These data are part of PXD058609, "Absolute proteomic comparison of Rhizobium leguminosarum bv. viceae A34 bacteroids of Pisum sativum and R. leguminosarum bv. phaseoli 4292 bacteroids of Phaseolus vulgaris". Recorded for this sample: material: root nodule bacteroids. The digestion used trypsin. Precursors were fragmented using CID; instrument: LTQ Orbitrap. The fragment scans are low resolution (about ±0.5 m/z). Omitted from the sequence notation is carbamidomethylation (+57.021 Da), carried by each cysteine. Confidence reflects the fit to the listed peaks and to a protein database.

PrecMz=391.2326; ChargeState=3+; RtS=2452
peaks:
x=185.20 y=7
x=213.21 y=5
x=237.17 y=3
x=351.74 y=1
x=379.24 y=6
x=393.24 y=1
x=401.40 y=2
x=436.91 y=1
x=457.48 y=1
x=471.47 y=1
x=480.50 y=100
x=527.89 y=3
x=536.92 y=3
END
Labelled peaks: a2 at 185.20 | b2 at 213.21 | y4^2 at 237.17 | y10^2 at 480.50 | y11-H2O^2 at 527.89 | y11^2 at 536.92
Proposed sequence: VISAVGGDIRGK, probability 0.99
Chemical formula: C50H90N16O16
Calculated mass: 1170.6721 Da
Bond coverage: 3 of 11
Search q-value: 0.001